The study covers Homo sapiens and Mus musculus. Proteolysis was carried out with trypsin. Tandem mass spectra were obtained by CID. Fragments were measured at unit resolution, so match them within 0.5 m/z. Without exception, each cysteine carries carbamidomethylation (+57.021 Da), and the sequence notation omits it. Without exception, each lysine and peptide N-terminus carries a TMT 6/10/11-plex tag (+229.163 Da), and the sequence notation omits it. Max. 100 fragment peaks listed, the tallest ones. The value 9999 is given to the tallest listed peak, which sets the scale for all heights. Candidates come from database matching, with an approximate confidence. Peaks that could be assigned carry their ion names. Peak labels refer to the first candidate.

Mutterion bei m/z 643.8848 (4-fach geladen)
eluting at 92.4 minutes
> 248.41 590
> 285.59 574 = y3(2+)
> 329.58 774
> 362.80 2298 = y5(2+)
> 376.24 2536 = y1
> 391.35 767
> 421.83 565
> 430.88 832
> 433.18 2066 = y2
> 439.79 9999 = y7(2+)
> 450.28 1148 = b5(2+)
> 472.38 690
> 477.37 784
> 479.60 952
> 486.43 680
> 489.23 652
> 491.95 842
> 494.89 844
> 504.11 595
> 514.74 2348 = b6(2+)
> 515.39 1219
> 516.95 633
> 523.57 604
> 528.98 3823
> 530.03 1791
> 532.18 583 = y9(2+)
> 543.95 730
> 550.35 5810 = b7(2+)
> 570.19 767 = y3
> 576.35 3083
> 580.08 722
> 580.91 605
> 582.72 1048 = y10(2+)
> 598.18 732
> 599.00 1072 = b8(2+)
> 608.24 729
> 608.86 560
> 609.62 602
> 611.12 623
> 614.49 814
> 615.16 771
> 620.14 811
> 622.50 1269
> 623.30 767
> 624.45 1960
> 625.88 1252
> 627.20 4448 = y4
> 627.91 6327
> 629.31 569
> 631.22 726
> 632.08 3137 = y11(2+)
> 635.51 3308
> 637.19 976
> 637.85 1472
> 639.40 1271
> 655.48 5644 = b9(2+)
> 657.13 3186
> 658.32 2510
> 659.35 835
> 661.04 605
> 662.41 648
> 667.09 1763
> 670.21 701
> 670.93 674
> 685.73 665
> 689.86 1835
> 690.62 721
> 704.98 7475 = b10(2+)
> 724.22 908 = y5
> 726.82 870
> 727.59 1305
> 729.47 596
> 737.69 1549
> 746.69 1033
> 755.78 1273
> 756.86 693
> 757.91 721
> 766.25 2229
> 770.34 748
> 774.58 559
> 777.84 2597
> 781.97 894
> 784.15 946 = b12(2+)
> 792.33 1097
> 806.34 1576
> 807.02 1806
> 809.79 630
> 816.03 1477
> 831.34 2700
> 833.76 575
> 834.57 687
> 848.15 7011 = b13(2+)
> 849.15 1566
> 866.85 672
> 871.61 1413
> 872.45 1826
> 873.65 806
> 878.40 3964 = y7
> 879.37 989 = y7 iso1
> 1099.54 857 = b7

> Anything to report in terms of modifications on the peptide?
No, none to report.

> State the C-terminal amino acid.
K (lysine).

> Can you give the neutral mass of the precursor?
Applying (m/z − 1.00728) × 4 yields 2571.510 Da.

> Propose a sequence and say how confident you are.
KAGLAEAPLVTGQPGPGHGK
Conf.: 0.99

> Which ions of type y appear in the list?
y1, y2, y3, y4, y5, y7, y9, y10 and y11.